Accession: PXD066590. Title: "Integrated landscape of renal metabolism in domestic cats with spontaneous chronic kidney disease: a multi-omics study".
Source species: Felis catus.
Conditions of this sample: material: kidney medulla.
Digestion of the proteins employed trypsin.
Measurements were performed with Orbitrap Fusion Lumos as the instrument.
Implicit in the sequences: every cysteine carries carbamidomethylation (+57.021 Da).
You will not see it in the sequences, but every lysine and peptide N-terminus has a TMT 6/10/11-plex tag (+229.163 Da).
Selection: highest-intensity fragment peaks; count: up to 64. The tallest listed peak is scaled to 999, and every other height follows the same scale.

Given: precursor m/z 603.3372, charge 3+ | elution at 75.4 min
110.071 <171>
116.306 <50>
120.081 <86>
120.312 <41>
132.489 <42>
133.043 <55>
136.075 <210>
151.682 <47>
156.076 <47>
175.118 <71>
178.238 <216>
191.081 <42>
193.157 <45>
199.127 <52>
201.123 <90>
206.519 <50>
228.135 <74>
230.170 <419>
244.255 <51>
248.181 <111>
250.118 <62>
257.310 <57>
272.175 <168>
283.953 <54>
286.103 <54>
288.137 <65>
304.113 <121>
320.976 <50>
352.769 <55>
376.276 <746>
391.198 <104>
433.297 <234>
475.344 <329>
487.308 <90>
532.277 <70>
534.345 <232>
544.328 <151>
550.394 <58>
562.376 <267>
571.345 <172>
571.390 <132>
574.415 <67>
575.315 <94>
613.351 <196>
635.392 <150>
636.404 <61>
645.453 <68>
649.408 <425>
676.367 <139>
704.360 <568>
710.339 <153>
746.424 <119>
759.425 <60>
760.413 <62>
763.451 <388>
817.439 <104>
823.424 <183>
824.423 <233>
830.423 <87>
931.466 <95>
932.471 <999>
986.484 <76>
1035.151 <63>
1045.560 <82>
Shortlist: {"VASGCLDINSSVK": 0.99}
Modified residues: only the fixed ones; Elemental formula: C71[13C]8H136N18[15N]2O25S; Share of listed intensity explained: 51%; Cleavages seen: 10 of 12; Observed mass: 1806.990 Da
Peak assignments: C(cam) immonium = 133.04, int(IN) = 228.14, cleaved tag = 230.17, y1 = 376.28, y2 = 475.34, b3 = 487.31, b4 = 544.33, y3 = 562.38, y4 = 649.41, a5 = 676.37, b5 = 704.36, y5-NH3 = 746.42, y5 = 763.45, b6 = 817.44, b7 = 932.47, b8 = 1045.56